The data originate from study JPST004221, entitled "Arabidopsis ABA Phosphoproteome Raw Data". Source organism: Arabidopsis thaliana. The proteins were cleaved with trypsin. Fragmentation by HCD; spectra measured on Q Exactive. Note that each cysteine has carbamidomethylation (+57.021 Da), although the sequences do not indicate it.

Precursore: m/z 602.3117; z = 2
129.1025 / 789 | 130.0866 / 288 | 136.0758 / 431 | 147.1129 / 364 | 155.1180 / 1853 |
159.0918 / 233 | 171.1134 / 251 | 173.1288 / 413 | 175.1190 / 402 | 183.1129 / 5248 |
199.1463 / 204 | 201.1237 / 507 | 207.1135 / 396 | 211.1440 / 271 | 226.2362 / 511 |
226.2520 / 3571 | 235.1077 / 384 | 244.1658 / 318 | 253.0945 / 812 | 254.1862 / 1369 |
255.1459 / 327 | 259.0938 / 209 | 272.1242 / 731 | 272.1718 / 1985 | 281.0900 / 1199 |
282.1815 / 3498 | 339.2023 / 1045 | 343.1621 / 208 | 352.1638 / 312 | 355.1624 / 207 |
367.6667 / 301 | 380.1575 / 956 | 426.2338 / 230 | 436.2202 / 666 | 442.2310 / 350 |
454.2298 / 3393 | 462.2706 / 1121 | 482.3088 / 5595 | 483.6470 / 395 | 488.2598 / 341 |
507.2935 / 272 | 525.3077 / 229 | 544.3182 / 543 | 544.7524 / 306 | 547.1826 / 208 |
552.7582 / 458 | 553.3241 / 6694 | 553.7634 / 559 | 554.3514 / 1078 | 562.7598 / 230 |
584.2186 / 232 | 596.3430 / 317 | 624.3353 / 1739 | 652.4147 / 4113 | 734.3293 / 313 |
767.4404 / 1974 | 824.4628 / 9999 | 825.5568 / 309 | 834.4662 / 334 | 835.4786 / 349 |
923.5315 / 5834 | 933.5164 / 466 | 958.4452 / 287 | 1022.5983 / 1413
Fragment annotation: 171.11: internal VA; 175.12: y1; 183.11: b2-H3PO4; 199.15: internal VV; 211.14: internal PI; 253.09: a2; 255.15: y2-NH3; 272.12: internal VGD; 272.17: y2; 281.09: b2; 282.18: b3-H3PO4; 339.20: b4-H3PO4; 343.16: internal GDVA; 352.16: a3; 380.16: b3; 454.23: b5-H3PO4; 462.27: y9^2; 482.31: y4; 553.32: precursor-H3PO4^2; 624.34: b7-H3PO4; 652.41: y6; 767.44: y7; 824.46: y8; 834.47: b9-H3PO4; 923.53: y9; 1022.60: y10
Interpretation: T[Phospho]VVGDVAPIPR (confidence 99%)
PTMs: phosphorylation on T1; Precursor error: +2.3 ppm; Matched intensity: 75%; Backbone bonds with an ion: 8 of 10; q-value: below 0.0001